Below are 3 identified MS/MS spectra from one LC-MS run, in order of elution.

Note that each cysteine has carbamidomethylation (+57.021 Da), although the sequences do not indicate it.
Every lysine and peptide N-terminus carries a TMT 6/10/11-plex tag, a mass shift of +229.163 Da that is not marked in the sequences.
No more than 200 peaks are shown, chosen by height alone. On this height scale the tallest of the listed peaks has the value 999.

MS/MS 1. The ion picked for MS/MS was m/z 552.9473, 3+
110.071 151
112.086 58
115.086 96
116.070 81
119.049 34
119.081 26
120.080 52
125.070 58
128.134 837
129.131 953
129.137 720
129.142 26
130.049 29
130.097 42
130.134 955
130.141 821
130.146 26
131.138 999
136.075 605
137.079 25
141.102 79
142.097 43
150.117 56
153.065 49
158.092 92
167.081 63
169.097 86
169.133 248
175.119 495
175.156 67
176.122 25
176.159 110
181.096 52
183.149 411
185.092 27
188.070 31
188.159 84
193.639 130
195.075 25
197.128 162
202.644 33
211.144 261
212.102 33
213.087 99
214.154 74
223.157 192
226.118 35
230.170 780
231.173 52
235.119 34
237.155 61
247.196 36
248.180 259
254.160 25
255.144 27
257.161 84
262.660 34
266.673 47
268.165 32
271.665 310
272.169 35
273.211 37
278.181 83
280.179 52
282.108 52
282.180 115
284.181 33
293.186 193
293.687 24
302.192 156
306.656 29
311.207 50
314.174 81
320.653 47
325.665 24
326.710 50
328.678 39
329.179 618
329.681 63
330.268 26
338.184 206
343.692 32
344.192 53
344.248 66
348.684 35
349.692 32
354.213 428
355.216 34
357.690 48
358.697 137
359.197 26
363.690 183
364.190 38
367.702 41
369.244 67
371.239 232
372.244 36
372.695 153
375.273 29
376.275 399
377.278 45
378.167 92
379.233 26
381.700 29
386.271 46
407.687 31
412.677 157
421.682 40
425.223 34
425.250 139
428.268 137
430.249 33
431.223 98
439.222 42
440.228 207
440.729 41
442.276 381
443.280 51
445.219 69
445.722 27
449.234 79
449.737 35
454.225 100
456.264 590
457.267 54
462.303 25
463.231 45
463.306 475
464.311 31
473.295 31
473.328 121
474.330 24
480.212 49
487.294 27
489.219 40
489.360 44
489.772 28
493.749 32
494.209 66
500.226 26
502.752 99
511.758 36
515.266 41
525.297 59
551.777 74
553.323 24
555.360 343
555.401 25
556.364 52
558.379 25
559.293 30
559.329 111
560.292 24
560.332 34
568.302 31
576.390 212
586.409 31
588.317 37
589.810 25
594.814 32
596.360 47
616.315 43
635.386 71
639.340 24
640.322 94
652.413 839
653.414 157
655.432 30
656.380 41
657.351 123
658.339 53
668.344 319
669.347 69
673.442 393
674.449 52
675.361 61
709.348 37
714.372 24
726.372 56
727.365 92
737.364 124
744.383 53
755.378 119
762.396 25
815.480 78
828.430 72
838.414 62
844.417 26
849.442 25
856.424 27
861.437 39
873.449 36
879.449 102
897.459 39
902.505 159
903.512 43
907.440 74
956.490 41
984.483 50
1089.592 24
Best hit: RSS[Phospho]DSYPLAPVR
Assignment confidence: strong, 90%
Competing matches: RS[Phospho]SDSYPLAPVR - very weak, 10%
Same sequence; the site is what is uncertain.
Elemental formula: C66[13C]4H115N19[15N]O24P
Backbone bonds with an ion: 10 of 11
Fragment assignments (best match):
mz,ion
175.119,y1
371.239,y3
442.276,y4
555.360,y5
278.181,y5++
652.413,y6
326.710,y6++
815.480,y7
902.505,y8
386.271,b1
193.639,b1++
237.155,b2++
320.653,b3++
378.167,b4++
421.682,b5++
158.092,y1-NH3
257.161,y2-NH3
354.213,y3-NH3
425.250,y4-NH3
635.386,y6-NH3
271.665,b3-H3PO4++
657.351,b4-H3PO4
329.179,b4-H3PO4++
744.383,b5-H3PO4
372.695,b5-H3PO4++
412.677,b5-H2O++
907.440,b6-H3PO4
454.225,b6-H3PO4++
494.209,b6-H2O++
502.752,b7-H3PO4++
559.293,b8-H3PO4++
594.814,b9-H3PO4++
268.165,int(APV)
282.180,int(PLA)
379.233,int(PLAP)
112.086,immonium R-NH3
136.075,immonium Y
230.170,tag ion
128.134,tag reporter
129.131,tag reporter
129.137,tag reporter
129.142,tag reporter
130.134,tag reporter
130.141,tag reporter
130.146,tag reporter
131.138,tag reporter
137.079,immonium Y isotope
176.122,y1 isotope
231.173,tag ion isotope
272.169,b3-H3PO4++ isotope
329.681,b4-H3PO4++ isotope
355.216,y3-NH3 isotope
372.244,y3 isotope
443.280,y4 isotope
556.364,y5 isotope
653.414,y6 isotope
903.512,y8 isotope

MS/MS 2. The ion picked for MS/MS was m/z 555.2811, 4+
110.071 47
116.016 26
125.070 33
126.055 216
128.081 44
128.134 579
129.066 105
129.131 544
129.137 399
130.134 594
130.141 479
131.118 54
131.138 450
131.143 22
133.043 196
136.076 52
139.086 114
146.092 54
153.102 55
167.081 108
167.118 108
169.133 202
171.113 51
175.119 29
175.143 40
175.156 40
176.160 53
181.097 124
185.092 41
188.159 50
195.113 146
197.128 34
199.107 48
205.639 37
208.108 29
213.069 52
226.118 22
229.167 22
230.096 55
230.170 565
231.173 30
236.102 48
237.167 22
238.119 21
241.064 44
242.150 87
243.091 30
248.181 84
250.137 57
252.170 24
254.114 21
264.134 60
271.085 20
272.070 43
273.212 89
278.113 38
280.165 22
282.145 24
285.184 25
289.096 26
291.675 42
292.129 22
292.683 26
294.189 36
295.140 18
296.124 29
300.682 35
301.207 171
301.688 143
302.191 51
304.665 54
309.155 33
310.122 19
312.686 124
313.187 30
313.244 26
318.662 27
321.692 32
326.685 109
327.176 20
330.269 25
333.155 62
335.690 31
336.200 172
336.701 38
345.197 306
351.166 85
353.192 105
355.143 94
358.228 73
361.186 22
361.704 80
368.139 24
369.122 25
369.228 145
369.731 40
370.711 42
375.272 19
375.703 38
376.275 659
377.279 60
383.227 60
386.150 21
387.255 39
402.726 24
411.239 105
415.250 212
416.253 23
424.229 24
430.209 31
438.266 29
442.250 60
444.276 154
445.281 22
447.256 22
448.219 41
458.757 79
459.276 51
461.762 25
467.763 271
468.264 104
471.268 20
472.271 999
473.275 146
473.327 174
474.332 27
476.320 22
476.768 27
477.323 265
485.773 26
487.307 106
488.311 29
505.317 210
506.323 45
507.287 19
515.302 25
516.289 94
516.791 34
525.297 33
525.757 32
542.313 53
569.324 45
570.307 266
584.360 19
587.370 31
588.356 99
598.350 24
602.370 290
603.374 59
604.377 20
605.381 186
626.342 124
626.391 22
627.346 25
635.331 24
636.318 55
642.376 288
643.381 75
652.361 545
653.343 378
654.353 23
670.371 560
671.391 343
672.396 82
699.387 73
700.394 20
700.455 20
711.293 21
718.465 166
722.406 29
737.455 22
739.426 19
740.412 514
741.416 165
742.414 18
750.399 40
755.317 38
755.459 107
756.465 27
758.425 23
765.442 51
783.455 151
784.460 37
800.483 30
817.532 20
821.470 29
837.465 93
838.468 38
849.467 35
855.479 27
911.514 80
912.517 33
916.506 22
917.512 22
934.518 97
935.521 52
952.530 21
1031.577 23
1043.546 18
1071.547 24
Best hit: AGGGPTLQCPPPSS[Phospho]PEK
Assignment confidence: very strong, 98%
Elemental formula: C87[13C]8H155N22[15N]2O32PS
Backbone bonds with an ion: 13 of 16
Fragment assignments:
mz,ion
376.275,y1
505.317,y2
602.370,y3
301.688,y3++
525.757,y7++
301.207,b1
358.228,b2
415.250,b3
472.271,b4
569.324,b5
670.371,b6
783.455,b7
911.514,b8
1071.547,b9
487.307,y2-H2O
584.360,y3-H2O
292.683,y3-H2O++
671.391,y4-H3PO4
336.200,y4-H3PO4++
758.425,y5-H3PO4
855.479,y6-H3PO4
952.530,y7-H3PO4
476.768,y7-H3PO4++
525.297,y8-H3PO4++
652.361,b6-H2O
765.442,b7-H2O
273.212,a1
387.255,a3
444.276,a4
642.376,a6
755.459,a7
1043.546,a9
264.134,int(PPS-H2O)
282.145,int(PPS)
355.143,int(CPP)
386.150,int(QCP)
133.043,immonium C(cam)
230.170,tag ion
128.134,tag reporter
129.131,tag reporter
129.137,tag reporter
130.134,tag reporter
130.141,tag reporter
131.138,tag reporter
131.143,tag reporter
231.173,tag ion isotope
302.191,y3++ isotope
336.701,y4-H3PO4++ isotope
377.279,y1 isotope
416.253,b3 isotope
445.281,a4 isotope
473.275,b4 isotope
488.311,y2-H2O isotope
506.323,y2 isotope
603.374,y3 isotope
604.377,y3 2nd isotope
643.381,a6 isotope
672.396,y4-H3PO4 isotope
756.465,a7 isotope
784.460,b7 isotope
912.517,b8 isotope

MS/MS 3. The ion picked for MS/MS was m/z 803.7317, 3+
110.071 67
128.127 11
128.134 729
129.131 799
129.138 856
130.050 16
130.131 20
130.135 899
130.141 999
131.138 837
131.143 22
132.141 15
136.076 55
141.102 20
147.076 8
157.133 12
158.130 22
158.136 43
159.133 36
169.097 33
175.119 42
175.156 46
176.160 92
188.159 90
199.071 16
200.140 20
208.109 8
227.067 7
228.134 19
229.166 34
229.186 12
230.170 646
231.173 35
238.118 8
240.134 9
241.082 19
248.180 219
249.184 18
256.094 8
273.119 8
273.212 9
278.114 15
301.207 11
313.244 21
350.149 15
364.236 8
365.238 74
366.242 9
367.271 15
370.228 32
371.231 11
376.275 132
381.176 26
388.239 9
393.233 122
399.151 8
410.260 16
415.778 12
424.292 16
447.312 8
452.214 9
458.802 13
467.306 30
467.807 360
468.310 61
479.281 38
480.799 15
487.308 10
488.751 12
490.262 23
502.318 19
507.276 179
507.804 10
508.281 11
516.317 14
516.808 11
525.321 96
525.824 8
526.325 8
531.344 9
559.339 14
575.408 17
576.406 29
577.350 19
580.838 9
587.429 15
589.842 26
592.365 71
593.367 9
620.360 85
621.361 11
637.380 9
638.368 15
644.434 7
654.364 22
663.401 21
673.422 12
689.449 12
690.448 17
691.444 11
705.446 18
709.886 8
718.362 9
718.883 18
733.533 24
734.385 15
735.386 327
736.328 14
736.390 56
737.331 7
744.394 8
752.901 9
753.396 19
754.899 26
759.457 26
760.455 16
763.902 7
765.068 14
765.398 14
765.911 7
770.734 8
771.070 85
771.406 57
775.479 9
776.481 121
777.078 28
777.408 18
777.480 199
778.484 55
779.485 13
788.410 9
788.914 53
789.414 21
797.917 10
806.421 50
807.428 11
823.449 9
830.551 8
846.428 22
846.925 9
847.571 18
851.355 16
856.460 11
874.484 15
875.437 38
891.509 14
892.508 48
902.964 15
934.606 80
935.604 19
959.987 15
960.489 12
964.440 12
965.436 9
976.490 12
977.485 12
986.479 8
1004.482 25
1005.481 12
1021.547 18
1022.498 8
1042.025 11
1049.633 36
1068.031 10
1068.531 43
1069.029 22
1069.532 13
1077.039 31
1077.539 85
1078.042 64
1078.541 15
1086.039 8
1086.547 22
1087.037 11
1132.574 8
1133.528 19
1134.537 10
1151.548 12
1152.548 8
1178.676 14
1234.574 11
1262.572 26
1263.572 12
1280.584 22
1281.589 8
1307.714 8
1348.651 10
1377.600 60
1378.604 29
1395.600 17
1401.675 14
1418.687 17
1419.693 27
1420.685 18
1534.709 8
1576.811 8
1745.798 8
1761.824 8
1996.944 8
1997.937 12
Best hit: YNLDAS[Phospho]EEEDSNKK
Assignment confidence: very strong, 99%
Elemental formula: C91[13C]12H165N21[15N]3O39P
Backbone bonds with an ion: 13 of 13
Fragment assignments:
mz,ion
376.275,y1
733.533,y2
367.271,y2++
847.571,y3
424.292,y3++
934.606,y4
467.807,y4++
1049.633,y5
525.321,y5++
1178.676,y6
589.842,y6++
1307.714,y7
654.364,y7++
718.883,y8++
393.233,b1
507.276,b2
620.360,b3
735.386,b4
806.421,b5
830.551,y3-NH3
415.778,y3-NH3++
458.802,y4-H2O++
516.317,y5-H2O++
516.808,y5-NH3++
580.838,y6-H2O++
709.886,y8-H2O++
753.396,y9-H3PO4++
1576.811,y10-H3PO4
788.914,y10-H3PO4++
846.428,y11-H3PO4++
902.964,y12-H3PO4++
959.987,y13-H3PO4++
718.362,b4-NH3
788.410,b5-H2O
875.437,b6-H3PO4
1004.482,b7-H3PO4
1133.528,b8-H3PO4
1262.572,b9-H3PO4
1377.600,b10-H3PO4
365.238,a1
479.281,a2
592.365,a3
771.070,precursor-H3PO4+++
200.140,int(NL-CO)
228.134,int(NL)
559.339,int(SNK)
136.076,immonium Y
230.170,tag ion
128.127,tag reporter
128.134,tag reporter
129.131,tag reporter
129.138,tag reporter
130.131,tag reporter
130.135,tag reporter
130.141,tag reporter
131.138,tag reporter
131.143,tag reporter
132.141,tag reporter isotope
231.173,tag ion isotope
366.242,a1 isotope
468.310,y4++ isotope
508.281,b2 isotope
525.824,y5++ isotope
526.325,y5++ 2nd isotope
593.367,a3 isotope
621.361,b3 isotope
736.390,b4 isotope
771.406,precursor-H3PO4+++ isotope
789.414,y10-H3PO4++ isotope
807.428,b5 isotope
846.925,y11-H3PO4++ isotope
935.604,y4 isotope
960.489,y13-H3PO4++ isotope
1005.481,b7-H3PO4 isotope
1134.537,b8-H3PO4 isotope
1263.572,b9-H3PO4 isotope
1378.604,b10-H3PO4 isotope

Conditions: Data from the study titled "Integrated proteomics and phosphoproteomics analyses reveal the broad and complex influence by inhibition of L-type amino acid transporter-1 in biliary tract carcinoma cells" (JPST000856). The sample originates from Homo sapiens. Recorded for this sample: strain: KKU-213; material: biliary tract cancer cells; extract: IMAC phosphopeptide enrichment. The proteins had been digested by trypsin. Which instrument? Q Exactive.